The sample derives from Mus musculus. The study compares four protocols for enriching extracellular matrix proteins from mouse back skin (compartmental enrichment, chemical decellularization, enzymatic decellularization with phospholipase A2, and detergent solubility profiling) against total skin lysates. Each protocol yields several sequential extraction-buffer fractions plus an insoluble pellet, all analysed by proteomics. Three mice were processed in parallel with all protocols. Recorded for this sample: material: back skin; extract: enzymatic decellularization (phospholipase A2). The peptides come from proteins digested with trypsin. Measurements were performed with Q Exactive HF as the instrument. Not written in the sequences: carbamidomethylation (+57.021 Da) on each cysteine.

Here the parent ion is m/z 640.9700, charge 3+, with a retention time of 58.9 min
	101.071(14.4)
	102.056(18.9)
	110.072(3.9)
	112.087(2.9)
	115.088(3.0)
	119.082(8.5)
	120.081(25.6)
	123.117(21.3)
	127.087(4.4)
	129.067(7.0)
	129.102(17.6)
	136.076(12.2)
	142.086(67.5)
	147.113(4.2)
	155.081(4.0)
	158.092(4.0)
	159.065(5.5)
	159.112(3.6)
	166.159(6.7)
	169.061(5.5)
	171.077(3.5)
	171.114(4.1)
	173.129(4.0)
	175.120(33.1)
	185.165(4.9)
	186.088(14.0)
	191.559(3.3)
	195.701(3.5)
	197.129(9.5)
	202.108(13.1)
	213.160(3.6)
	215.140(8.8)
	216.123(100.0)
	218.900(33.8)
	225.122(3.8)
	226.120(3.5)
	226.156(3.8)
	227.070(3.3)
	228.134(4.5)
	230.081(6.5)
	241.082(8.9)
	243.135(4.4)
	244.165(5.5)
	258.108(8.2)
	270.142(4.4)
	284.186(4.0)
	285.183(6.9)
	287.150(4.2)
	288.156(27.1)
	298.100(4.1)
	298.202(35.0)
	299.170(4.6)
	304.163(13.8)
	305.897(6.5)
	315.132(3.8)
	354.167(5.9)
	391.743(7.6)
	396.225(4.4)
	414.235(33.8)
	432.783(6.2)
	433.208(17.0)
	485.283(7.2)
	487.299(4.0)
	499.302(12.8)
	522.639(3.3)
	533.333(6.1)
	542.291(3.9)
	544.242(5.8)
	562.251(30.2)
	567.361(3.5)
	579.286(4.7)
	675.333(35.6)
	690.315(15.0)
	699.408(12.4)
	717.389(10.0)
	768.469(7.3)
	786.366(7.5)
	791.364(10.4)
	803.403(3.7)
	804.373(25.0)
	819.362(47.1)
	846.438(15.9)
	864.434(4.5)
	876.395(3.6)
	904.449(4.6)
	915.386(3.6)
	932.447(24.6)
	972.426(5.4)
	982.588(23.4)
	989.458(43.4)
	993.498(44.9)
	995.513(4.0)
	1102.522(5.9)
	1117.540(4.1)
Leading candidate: FREEQELGQELEEER
Reliability: 99%
Modifications: none; Formula: C80H125N23O32; Cleavages seen: 10 of 14; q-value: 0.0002; From protein: Trichohyalin (Tchh, A0A0B4J1F9); Protein positions: 1302-1316; Organism: Mus musculus; Order not shown by the fragments: F1-E4, L11-E12
Identified fragments:
| m/z | ion |
|---|---|
| 101.071 | immonium Q |
| 102.056 | immonium E |
| 112.087 | immonium R-NH3 |
| 120.081 | immonium F |
| 158.092 | y1-NH3 |
| 175.120 | y1 |
| 287.150 | b2-NH3 |
| 299.170 | internal-LGQ |
| 304.163 | y2 |
| 315.132 | internal-GQE |
| 433.208 | y3 |
| 544.242 | b4-H2O |
| 562.251 | b4 |
| 675.333 | y5 |
| 690.315 | b5 |
| 786.366 | y6-H2O |
| 791.364 | a6 |
| 804.373 | y6 |
| 819.362 | b6 |
| 904.449 | a7 |
| 932.447 | b7 |
| 972.426 | b8-NH3 |
| 989.458 | b8 |
| 1102.522 | y9 |
| 1117.540 | b9 |